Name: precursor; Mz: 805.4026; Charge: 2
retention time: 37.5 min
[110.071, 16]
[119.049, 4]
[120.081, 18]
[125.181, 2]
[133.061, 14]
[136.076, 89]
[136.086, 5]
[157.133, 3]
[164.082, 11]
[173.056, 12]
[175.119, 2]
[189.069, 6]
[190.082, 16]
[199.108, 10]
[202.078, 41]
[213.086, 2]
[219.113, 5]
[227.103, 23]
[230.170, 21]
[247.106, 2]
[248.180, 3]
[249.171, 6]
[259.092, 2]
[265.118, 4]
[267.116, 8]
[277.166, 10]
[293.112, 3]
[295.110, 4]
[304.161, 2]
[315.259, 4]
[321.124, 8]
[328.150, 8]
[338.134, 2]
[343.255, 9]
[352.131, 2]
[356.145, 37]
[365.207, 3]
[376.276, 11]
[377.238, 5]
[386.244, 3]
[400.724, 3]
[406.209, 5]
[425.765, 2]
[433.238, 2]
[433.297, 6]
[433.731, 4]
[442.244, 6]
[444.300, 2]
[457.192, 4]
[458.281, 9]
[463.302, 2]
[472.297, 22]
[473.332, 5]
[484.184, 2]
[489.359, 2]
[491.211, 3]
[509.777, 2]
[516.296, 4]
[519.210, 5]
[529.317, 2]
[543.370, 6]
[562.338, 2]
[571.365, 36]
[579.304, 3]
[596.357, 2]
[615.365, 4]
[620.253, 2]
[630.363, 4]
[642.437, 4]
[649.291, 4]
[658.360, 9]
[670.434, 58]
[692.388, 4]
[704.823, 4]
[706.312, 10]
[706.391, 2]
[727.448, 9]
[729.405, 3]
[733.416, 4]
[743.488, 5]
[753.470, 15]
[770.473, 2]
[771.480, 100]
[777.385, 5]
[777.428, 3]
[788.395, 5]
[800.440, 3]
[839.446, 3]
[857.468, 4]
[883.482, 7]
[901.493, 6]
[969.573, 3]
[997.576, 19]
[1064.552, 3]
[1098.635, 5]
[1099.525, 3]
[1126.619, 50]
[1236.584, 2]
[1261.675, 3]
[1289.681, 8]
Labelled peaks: y1 133.061; y2 190.082; y3 321.124; y4 484.184; b1 343.255; b2 472.297; b3 571.365; b4 670.434; b5 771.480; b7 997.576; b8 1126.619; b9 1289.681; y2-17 173.056; b5-18 753.470; a1 315.259; a2 444.300; a3 543.370; a4 642.437; a5 743.488; internal-MG 189.069; internal-TP 199.108; internal-PE 227.103; internal-EE 259.092; internal-EY-28 265.118; internal-YM-28 267.116; internal-EY 293.112; internal-YM 295.110; internal-TPE 328.150; internal-PEE-18 338.134; internal-YMG 352.131; internal-PEE 356.145; internal-TPEE 457.192; internal-PEEY 519.210; immonium Y 136.076; tag ion 230.170
Best hit: [TMT6plex]-LEVVTPEEYMGN
Assignment confidence: 0.99
Runners-up: none close
Monoisotopic mass: 1608.7908 Da; Mass error: -0.1 ppm; Share of listed intensity explained: 65%; Backbone bonds with an ion: 10 of 11; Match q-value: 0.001; Observed mass: 1608.791 Da; Peptide ends: one end was not made by the enzyme

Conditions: Biological source: Chryseobacterium sp. P567. The sample: strain: WX1; material: cells; time: 24 h; medium: doxycycline degradation medium. Proteolysis was carried out with trypsin. MS/MS on Orbitrap Exploris 480, fragmentation by HCD.